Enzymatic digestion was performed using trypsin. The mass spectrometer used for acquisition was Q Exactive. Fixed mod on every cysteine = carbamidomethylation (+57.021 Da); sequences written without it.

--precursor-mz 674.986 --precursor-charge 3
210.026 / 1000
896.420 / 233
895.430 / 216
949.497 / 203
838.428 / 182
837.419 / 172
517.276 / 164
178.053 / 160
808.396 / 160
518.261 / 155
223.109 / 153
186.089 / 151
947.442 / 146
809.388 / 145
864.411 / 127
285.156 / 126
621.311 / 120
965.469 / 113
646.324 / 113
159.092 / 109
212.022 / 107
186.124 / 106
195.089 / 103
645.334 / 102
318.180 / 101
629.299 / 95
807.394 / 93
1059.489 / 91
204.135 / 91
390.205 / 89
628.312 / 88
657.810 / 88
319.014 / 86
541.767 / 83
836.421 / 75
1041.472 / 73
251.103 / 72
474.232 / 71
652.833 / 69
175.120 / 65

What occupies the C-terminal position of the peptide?
Lysine, symbol K.

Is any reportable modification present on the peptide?
No, none to report.

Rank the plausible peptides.
IGQHNAWGTYSYQAQNGK
Estimated confidence: 0.99

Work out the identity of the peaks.
Imm-W 159.092, y2-H2O 186.124, y2 204.135, y3 318.180, b9-H2O++ 474.232, y5 517.276, b6 621.311, y6-NH3 628.312, y6 645.334, b7 807.394, y7 808.396, a8 836.421, b8 864.411, y8 895.430, b9-H2O 947.442, b9 965.469, y9-NH3 1041.472

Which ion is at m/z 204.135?
m/z 204.135 is due to y2, that is, the last 2 residues (GK), charge 1+.